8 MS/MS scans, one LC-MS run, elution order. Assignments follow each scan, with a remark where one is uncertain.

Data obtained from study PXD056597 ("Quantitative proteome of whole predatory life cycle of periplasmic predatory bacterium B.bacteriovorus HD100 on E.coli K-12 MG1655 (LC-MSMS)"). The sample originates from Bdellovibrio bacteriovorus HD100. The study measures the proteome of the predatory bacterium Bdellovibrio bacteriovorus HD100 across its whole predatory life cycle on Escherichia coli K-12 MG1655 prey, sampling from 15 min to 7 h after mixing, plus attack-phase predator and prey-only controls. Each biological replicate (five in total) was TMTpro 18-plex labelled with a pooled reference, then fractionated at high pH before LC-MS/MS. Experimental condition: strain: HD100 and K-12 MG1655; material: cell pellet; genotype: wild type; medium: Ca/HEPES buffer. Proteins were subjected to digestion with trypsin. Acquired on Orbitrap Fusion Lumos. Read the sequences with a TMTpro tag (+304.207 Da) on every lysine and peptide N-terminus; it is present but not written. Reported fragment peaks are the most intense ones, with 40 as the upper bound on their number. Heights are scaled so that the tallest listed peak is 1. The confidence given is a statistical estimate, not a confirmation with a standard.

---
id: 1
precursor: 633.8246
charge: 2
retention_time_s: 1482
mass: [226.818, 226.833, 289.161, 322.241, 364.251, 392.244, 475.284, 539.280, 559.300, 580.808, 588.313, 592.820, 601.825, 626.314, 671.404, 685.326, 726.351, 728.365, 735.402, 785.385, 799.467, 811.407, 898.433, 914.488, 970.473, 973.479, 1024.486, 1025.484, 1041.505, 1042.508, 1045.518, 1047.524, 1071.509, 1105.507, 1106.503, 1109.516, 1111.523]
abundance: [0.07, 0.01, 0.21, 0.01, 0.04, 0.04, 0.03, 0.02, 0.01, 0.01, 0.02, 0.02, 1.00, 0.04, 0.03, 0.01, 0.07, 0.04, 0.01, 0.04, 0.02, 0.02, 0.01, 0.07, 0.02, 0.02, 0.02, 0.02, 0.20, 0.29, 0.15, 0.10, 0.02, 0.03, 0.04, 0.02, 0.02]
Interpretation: SM[Oxidation]PVQDGGR
Conf.: probable
Lower-ranked matches: none in contention
PTMs: oxidation on M2 | Precursor error: -1.0 ppm | Protein: Probable cytochrome C-type biogenesis protein (Bd1606, Q6MMM1) | Measured neutral mass: 1265.635 Da | Residues the ladder does not order: P3-V4, Q5-D6, G7-R9
Explained peaks:
289.161 → y_3+
728.365 → y_7+
392.244 → b_1+
539.280 → b_2+
735.402 → b_4+
811.407 → y_8-CH4SO+
475.284 → b_2-CH4SO+
671.404 → b_4-CH4SO+
914.488 → b_6-CH4SO+
364.251 → a_1+
601.825 → prec-CH4SO++

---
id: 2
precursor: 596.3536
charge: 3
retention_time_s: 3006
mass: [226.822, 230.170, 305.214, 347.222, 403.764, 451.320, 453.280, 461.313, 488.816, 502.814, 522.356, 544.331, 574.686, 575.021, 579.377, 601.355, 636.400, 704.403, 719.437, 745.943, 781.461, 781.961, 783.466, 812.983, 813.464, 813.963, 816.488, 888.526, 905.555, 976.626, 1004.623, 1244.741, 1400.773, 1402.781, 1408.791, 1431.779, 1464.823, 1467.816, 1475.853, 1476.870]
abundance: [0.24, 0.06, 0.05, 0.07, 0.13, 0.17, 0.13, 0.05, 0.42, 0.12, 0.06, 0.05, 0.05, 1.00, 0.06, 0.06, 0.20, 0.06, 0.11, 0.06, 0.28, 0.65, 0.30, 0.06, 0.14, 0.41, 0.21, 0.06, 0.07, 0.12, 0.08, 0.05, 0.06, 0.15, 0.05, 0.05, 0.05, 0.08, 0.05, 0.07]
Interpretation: RPYIAVM[Oxidation]GGAK
Conf.: secure
Lower-ranked matches: none in contention
PTMs: oxidation on M7 | Precursor error: -1.7 ppm | Protein: Phosphoglycerate kinase (pgk, P62410) | Measured neutral mass: 1786.039 Da | Residues the ladder does not order: P2-A5
Explained peaks:
451.320 → y_1+
522.356 → y_2+
579.377 → y_3+
636.400 → y_4+
461.313 → b_1+
905.555 → b_5+
453.280 → b_5++
1004.623 → b_6+
502.814 → b_6++
719.437 → y_5-CH4SO+
704.403 → b_3-NH3+
888.526 → b_5-NH3+
976.626 → a_6+
575.021 → prec-CH4SO+++
305.214 → intact tag

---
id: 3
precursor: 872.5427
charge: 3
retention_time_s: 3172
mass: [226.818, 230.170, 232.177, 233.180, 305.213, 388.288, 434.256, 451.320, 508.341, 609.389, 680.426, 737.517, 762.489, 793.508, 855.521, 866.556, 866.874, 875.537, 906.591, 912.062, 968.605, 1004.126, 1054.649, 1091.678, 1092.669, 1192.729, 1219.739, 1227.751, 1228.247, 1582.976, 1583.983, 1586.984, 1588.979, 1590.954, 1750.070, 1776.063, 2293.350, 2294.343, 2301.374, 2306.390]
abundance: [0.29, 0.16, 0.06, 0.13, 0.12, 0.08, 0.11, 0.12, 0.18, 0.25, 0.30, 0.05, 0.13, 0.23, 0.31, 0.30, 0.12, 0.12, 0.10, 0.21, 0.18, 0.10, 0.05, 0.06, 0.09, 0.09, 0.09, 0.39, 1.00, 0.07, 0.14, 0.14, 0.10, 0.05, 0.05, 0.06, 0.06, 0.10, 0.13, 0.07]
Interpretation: EKPQKGEIIATGK
Conf.: secure
Lower-ranked matches: none in contention
PTMs: only the fixed ones | Precursor error: -3.9 ppm | Protein: Co-chaperonin GroES (groES, Q6MRI2) | Measured neutral mass: 2614.606 Da | Residues the ladder does not order: P3-Q4, G6-E7
Explained peaks:
451.320 → y_1+
508.341 → y_2+
609.389 → y_3+
680.426 → y_4+
793.508 → y_5+
906.591 → y_6+
1750.070 → y_11+
875.537 → y_11++
434.256 → b_1+
866.556 → b_2+
1091.678 → b_4+
762.489 → b_5++
855.521 → b_7++
912.062 → b_8++
968.605 → b_9++
1004.126 → b_10++
1054.649 → b_11++
866.874 → prec-NH3+++
305.213 → intact tag

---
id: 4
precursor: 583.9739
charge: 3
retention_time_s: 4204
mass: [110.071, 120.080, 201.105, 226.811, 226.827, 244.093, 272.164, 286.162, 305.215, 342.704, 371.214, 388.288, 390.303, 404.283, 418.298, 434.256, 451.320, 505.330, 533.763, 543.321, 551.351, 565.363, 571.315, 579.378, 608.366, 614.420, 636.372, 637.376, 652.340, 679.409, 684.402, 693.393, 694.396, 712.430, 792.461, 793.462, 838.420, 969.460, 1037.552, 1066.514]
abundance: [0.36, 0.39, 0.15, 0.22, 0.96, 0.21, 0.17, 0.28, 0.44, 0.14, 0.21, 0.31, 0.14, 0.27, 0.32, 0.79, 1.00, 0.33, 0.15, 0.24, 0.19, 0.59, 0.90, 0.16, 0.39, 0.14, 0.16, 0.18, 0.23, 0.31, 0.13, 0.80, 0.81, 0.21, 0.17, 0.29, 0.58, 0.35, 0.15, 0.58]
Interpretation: EHLPMWNSLYR
Conf.: secure
Lower-ranked matches: none in contention
PTMs: only the fixed ones | Precursor error: +0.3 ppm | Protein: FecR protein domain-containing protein (Bd2101, Q6MLB3) | Measured neutral mass: 1748.900 Da | Residues the ladder does not order: N7-R11
Explained peaks:
652.340 → y_5+
838.420 → y_6+
969.460 → y_7+
1066.514 → y_8+
533.763 → y_8++
434.256 → b_1+
571.315 → b_2+
286.162 → b_2++
684.402 → b_3+
342.704 → b_3++
543.321 → a_2+
110.071 → imm H
305.215 → intact tag
Probable co-eluting peptide: LSMGVQDFNK [z=3] - y_1+ 451.320, b_2+ 505.330, y_2+ 565.363, b_3+ 636.372, b_4+ 693.393, y_3+ 712.430, b_5+ 792.461

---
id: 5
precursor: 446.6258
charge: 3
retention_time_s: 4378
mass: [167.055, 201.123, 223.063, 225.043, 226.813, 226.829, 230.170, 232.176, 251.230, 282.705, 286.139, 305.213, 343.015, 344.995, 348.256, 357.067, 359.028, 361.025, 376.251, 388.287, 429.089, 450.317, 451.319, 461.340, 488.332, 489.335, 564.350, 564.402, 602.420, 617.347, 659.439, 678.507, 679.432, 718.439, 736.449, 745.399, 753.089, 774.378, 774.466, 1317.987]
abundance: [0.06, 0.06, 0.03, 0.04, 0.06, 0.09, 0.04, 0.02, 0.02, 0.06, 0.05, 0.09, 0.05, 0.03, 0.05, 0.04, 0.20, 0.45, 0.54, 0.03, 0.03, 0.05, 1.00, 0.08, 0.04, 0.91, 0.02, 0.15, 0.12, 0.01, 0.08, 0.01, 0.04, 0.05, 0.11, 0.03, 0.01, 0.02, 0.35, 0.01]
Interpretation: AILGDLK
Conf.: uncertain
Lower-ranked matches: AIIGDIK (uncertain)
Measured neutral mass: 1336.856 Da
Explained peaks for the first candidate:
451.319 → y_1+
564.402 → y_2+
282.705 → y_2++
679.432 → y_3+
736.449 → y_4+
376.251 → b_1+
489.335 → b_2+
602.420 → b_3+
659.439 → b_4+
774.466 → b_5+
718.439 → y_4-H2O+
348.256 → a_1+
461.340 → a_2+
286.139 → internal LGD
305.213 → intact tag

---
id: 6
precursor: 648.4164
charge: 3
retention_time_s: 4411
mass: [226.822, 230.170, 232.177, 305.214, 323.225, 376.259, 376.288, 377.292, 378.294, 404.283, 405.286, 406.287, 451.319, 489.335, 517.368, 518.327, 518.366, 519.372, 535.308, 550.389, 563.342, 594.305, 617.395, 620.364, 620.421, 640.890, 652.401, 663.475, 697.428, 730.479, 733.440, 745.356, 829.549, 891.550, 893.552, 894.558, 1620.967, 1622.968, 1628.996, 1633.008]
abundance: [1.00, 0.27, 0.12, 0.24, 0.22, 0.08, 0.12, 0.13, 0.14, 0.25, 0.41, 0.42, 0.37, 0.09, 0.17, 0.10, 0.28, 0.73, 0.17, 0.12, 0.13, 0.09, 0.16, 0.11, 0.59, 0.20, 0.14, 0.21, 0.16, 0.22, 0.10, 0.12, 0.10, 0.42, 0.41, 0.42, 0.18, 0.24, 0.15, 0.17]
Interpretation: SEVLKDLVK
Conf.: probable
Lower-ranked matches: none in contention
PTMs: only the fixed ones | Precursor error: -0.6 ppm | Protein: tRNA modification GTPase MnmE (mnmE, Q6MGL5) | Measured neutral mass: 1942.227 Da | Residues the ladder does not order: S1-V3, K5-D6
Explained peaks:
451.319 → y_1+
550.389 → y_2+
663.475 → y_3+
620.364 → b_3+
733.440 → b_4+
640.890 → b_6++
697.428 → b_7++
305.214 → intact tag

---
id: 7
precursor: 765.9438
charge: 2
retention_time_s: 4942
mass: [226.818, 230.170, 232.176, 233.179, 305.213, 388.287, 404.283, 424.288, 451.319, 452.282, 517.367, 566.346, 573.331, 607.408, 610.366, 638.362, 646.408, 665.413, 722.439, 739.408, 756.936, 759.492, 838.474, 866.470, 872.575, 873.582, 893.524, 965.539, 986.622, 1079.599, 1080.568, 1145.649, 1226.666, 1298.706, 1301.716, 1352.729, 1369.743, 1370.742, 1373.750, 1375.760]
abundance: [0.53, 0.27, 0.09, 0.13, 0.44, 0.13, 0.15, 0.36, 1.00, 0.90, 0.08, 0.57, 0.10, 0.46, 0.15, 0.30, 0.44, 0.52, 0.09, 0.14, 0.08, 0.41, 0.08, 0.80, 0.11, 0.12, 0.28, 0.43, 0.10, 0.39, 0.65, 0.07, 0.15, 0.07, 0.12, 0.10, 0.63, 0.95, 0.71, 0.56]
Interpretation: FWEVVDK
Conf.: probable
Lower-ranked matches: none in contention
PTMs: only the fixed ones | Precursor error: -0.6 ppm | Protein: Acetyl-coenzyme A synthetase (acsA, Q6MNF1) | Measured neutral mass: 1529.873 Da | Residues the ladder does not order: E3-V4
Explained peaks:
451.319 → y_1+
566.346 → y_2+
665.413 → y_3+
893.524 → y_5+
1079.599 → y_6+
452.282 → b_1+
638.362 → b_2+
866.470 → b_4+
965.539 → b_5+
1080.568 → b_6+
424.288 → a_1+
610.366 → a_2+
739.408 → a_3+
838.474 → a_4+
756.936 → prec-H2O++
305.213 → intact tag

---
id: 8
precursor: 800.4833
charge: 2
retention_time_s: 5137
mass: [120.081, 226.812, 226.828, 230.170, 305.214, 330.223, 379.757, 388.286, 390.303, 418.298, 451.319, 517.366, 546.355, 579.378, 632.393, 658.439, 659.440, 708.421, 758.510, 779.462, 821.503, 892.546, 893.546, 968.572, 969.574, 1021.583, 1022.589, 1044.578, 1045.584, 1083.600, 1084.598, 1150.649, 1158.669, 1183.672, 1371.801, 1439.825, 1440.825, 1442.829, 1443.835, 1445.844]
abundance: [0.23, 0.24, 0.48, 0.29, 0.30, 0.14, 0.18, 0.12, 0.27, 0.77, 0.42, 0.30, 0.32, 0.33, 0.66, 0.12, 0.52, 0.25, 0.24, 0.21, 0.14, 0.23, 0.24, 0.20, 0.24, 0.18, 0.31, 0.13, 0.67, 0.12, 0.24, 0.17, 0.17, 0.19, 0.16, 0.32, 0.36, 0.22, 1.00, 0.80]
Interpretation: LVDFLEQK
Conf.: secure
Lower-ranked matches: none in contention
PTMs: only the fixed ones | Precursor error: -0.5 ppm | Protein: ATP-dependent RNA helicase (deaD, Q6MN50) | Measured neutral mass: 1598.952 Da | Residues the ladder does not order: none
Explained peaks:
451.319 → y_1+
579.378 → y_2+
708.421 → y_3+
821.503 → y_4+
968.572 → y_5+
1083.600 → y_6+
418.298 → b_1+
517.366 → b_2+
632.393 → b_3+
779.462 → b_4+
892.546 → b_5+
1021.583 → b_6+
390.303 → a_1+
120.081 → imm F
305.214 → intact tag
893.546 → b_5+ isotope
969.574 → y_5+ isotope